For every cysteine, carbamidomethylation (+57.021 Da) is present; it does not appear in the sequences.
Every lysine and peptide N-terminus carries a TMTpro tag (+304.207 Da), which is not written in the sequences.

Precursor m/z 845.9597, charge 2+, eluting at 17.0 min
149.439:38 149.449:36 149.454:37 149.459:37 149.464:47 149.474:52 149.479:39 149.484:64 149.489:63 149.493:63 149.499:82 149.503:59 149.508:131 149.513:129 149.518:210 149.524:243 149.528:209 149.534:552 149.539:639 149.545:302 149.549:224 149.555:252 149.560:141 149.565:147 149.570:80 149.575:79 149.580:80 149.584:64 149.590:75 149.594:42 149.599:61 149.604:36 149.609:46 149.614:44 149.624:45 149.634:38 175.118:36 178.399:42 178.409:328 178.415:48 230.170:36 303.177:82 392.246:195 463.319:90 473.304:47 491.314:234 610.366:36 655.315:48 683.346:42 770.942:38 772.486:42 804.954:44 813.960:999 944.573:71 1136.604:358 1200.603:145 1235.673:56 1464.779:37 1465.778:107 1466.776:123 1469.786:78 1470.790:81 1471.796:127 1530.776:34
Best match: SVPLATAPM(+15.99)AEQR, fairly confident, 90%
Elemental formula: C66[13C]7H124N18[15N]2O23S
Theoretical neutral mass: 1689.9044 Da
Mass error: +0.2 ppm
Explained intensity: 30%
Bonds covered: 6 of 12
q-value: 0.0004
From protein: Coatomer subunit gamma-1 (COPG1, Q9Y678)
Species: Homo sapiens
Measured neutral mass: 1689.905 Da
Annotated peaks:
149.439 38 ?
149.449 36 ?
149.454 37 ?
149.459 37 ?
149.464 47 ?
149.474 52 ?
149.479 39 ?
149.484 64 ?
149.489 63 ?
149.493 63 ?
149.499 82 ?
149.503 59 ?
149.508 131 ?
149.513 129 ?
149.518 210 ?
149.524 243 ?
149.528 209 ?
149.534 552 ?
149.539 639 ?
149.545 302 ?
149.549 224 ?
149.555 252 ?
149.560 141 ?
149.565 147 ?
149.570 80 ?
149.575 79 ?
149.580 80 ?
149.584 64 ?
149.590 75 ?
149.594 42 ?
149.599 61 ?
149.604 36 ?
149.609 46 ?
149.614 44 ?
149.624 45 ?
149.634 38 ?
175.118 36 y1+
178.399 42 ?
178.409 328 ?
178.415 48 ?
230.170 36 ?
303.177 82 y2+
392.246 195 b1+
463.319 90 a2+
473.304 47 b2-H2O+
491.314 234 b2+
610.366 36 ?
655.315 48 ?
683.346 42 y6-CH4SO+
770.942 38 ?
772.486 42 b5+
804.954 44 ?
813.960 999 parent-CH4SO++
944.573 71 b7+
1136.604 358 y11-CH4SO+
1200.603 145 y11+
1235.673 56 y12-CH4SO+
1464.779 37 ?
1465.778 107 ?
1466.776 123 ?
1469.786 78 ?
1470.790 81 ?
1471.796 127 ?
1530.776 34 ?

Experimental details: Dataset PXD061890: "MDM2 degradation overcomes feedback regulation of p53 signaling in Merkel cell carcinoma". In terms of species, the sample is from Homo sapiens. enzyme=trypsin. Acquisition details: instrument Orbitrap Fusion Lumos, fragmentation HCD.